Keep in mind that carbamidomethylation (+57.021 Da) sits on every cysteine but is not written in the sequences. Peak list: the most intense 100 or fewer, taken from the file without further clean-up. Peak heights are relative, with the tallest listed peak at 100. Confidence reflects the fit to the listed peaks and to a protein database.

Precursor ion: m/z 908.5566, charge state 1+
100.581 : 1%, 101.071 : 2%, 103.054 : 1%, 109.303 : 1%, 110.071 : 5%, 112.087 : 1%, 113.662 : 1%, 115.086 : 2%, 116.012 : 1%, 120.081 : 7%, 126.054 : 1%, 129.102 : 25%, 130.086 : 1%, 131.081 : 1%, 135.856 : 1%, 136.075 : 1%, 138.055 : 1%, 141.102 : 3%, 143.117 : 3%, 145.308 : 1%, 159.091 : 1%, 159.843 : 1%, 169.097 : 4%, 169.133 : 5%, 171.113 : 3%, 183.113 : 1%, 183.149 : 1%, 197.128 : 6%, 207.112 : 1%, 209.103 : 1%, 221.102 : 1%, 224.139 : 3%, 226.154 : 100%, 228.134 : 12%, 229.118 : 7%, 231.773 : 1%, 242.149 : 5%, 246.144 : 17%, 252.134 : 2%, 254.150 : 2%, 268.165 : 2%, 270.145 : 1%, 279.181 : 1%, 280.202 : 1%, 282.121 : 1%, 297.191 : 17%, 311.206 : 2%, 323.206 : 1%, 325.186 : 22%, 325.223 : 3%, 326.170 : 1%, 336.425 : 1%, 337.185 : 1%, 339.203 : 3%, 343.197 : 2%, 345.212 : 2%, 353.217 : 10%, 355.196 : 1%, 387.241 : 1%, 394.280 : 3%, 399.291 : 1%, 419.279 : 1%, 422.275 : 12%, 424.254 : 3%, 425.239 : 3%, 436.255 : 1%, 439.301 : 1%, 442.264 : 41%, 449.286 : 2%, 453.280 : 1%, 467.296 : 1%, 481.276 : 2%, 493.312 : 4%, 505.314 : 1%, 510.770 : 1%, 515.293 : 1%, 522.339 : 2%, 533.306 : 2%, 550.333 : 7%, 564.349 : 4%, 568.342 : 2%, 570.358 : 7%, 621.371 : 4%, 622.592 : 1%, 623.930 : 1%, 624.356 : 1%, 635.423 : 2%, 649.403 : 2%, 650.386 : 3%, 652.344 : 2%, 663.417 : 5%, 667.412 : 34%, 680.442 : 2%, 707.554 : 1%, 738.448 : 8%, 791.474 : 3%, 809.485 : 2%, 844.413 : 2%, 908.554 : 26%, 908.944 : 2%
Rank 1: GLAPKPVQV
Probability: 0.99
Alternatives: n/a
Mods: none | Precursor error: +0.2 ppm | Explained intensity: 51% | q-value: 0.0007 | Precursor neutral mass: 907.549 Da | Order not fixed by the main ion series: G1-L2
Labelled peaks:
246.144: y2 +QV
345.212: y3 +V
442.264: y4 +P
570.358: y5 +K
667.412: y6 +P
738.448: y7 +A
171.113: b2 +GL
242.149: b3 +A
339.203: b4 +P
467.296: b5 +K
564.349: b6 +P
663.417: b7 +V
791.474: b8 +Q
228.134: y2-H2O
424.254: y4-H2O
425.239: y4-NH3
650.386: y6-NH3
449.286: b5-H2O
143.117: a2
311.206: a4
439.301: a5
635.423: a7
908.554: p
297.191: int APK
323.206: int PKP
325.186: int PVQ
325.223: int KPV
422.275: int PKPV
453.280: int KPVQ
550.333: int PKPVQ
101.071: immonium Q

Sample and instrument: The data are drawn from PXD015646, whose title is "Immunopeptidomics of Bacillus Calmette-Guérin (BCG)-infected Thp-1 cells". PMA-differentiated THP-1 cells infected with BCG-GFP; lysis, immunoprecipitation with W6/32 (HLA class I), acid elution, RP-HPLC cleanup into two pooled fractions (odd/even); nanoLC-MS/MS on Orbitrap Fusion Lumos, HCD, searched with no enzyme specificity. Sample conditions: organism: Homo sapiens infected with Mycobacterium bovis BCG; strain: THP-1; material: macrophage-like cells (PMA-differentiated); treatment: infection with BCG-GFP; extract: HLA class I-bound peptides (W6/32 immunoprecipitation); fraction: pooled even HPLC fractions. Digestion: none; peptides measured without protease treatment. Tandem mass spectra were obtained on Orbitrap Fusion Lumos.